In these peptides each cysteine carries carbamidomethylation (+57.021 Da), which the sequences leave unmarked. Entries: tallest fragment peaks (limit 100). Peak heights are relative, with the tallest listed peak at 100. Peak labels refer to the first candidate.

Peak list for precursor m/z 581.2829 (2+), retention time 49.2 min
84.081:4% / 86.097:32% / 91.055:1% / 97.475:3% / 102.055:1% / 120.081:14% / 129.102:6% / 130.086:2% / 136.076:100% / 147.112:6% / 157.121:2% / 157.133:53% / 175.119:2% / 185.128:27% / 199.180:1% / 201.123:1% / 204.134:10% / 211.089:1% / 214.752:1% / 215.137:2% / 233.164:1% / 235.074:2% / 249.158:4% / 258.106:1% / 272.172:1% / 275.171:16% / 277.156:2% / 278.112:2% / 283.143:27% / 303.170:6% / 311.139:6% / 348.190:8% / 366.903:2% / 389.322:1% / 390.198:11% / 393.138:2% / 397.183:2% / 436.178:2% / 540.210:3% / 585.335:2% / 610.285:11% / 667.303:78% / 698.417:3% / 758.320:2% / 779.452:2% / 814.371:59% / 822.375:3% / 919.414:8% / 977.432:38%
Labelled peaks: y1+ +K = 147.112, y2+ +G = 204.134, y3+ +A = 275.171, y4+ +D = 390.198, y6+ +GY = 610.285, y7+ +G = 667.303, y8+ +F = 814.371, y9+ +Y = 977.432, b2+ +AL = 185.128, b3+ +Y = 348.190, y1-H2O+ = 129.102, y1-NH3+ = 130.086, a2+ = 157.133, LY-CO internal = 249.158, LY internal = 277.156, GGY internal = 278.112, YF-CO internal = 283.143, YF internal = 311.139, GGYD internal = 393.138, K-NH3 immonium = 84.081, L/I immonium = 86.097, F immonium = 120.081, Y immonium = 136.076
Sequence: ALYFGGYDAGK (prob. 0.99)
Formula: C55H76N12O16
Calculated mass: 1160.5502 Da
Matched intensity: 90%
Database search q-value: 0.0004
Precursor neutral mass: 1160.551 Da
Residues whose order the peaks leave open: A1-L2, G6-Y7

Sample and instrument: The sample material stems from Paramecium tetraurelia. The protease used was trypsin. Instrument | timsTOF Pro 2.